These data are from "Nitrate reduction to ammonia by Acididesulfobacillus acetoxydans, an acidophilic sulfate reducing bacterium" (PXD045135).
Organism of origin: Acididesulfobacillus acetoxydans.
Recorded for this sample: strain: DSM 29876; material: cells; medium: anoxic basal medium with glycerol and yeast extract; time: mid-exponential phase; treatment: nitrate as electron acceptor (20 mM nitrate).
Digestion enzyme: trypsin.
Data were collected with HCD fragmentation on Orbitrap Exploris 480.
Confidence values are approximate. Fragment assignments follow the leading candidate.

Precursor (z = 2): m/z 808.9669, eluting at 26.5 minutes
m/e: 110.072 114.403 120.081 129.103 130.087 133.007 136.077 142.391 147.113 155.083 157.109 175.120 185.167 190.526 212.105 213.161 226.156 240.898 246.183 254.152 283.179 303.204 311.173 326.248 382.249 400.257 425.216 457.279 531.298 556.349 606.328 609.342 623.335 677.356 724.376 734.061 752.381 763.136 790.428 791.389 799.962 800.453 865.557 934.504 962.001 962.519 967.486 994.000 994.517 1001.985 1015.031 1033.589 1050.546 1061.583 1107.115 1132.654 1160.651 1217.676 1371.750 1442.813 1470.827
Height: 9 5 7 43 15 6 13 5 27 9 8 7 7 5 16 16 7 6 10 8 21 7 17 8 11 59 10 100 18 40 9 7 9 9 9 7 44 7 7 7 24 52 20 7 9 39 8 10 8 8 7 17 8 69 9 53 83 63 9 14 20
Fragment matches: 147.113 -> y(1) +K | 246.183 -> y(2) +V | 303.204 -> y(3) +G | 400.257 -> y(4) +P | 457.279 -> y(5) +G | 556.349 -> y(6) +V | 865.557 -> y(9) +PLV | 623.335 -> b(5) | 752.381 -> b(6) +E | 425.216 -> b(7)^2 +P | 962.519 -> b(8) +L | 1061.583 -> b(9) +V | 531.298 -> b(9)^2 | 1160.651 -> b(10) +V | 1217.676 -> b(11) +G | 609.342 -> b(11)^2 | 1371.750 -> b(13) +PG | 1470.827 -> b(14) +V | 129.103 -> y(1)-18 | 130.087 -> y(1)-17 | 382.249 -> y(4)-18 | 1442.813 -> y(14)-18 | 1033.589 -> a(9) | 1132.654 -> a(10) | 799.962 -> p-18^2 | 800.453 -> p-17^2 | 155.083 -> int. GP | 185.167 -> int. LV-28 | 212.105 -> int. GPG | 213.161 -> int. LV | 254.152 -> int. VGP | 311.173 -> int. VGPG | 120.081 -> immonium F | 136.077 -> immonium Y
Suggested sequence: RYFGVEPLVVGPGVK
Match probability: 99%
Close rivals: none close
Chemical formula: C77H121N19O19; Cleavages seen: 10 of 14; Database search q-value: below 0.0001; Observed mass: 1615.919 Da; Residues the ladder does not order: R1-V5